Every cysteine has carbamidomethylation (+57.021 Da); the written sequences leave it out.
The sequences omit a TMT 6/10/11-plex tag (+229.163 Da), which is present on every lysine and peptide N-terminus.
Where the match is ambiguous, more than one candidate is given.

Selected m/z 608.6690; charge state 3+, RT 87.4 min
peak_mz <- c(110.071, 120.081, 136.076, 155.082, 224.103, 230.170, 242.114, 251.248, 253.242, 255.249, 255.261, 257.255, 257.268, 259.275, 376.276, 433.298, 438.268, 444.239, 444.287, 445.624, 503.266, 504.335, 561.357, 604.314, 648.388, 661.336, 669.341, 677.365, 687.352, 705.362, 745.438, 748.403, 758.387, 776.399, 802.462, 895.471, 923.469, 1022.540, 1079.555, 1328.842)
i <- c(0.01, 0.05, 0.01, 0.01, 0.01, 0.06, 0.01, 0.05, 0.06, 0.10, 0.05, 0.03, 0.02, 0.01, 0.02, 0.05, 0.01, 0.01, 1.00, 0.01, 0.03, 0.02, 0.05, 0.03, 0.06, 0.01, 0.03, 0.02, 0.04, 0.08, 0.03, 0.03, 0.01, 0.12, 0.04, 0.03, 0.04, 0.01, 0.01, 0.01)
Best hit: SGETTAFVGPSGAGK - confident, 99%
Mods: only the fixed ones | Precursor error: +1.1 ppm | Bonds covered: 12 of 14 | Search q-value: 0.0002 | Observed mass: 1822.985 Da | Stretches of unproven order: S1-E3
Matched peaks: 120.081 [imm. F], 224.103 [internal GPS-H2O], 230.170 [cleaved tag], 242.114 [internal GPS], 376.276 [y(1)], 433.298 [y(2)], 503.266 [b(3)], 504.335 [y(3)], 561.357 [y(4)], 604.314 [b(4)], 648.388 [y(5)], 677.365 [a(5)], 687.352 [b(5)-H2O], 705.362 [b(5)], 745.438 [y(6)], 748.403 [a(6)], 758.387 [b(6)-H2O], 776.399 [b(6)], 802.462 [y(7)], 895.471 [a(7)], 923.469 [b(7)], 1022.540 [b(8)], 1079.555 [b(9)]

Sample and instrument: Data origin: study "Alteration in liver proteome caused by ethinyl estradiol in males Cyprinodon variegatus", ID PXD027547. Source organism: Cyprinodon variegatus. Conditions of this sample: run type: fraction series; material: liver; sex: male; TMT mix: 5 ethinyl estradiol 100 ng/L pools and 5 solvent control (DMSO) pools; time: 7 days exposure. The peptides come from proteins digested with trypsin. Data were collected on LTQ Orbitrap Elite.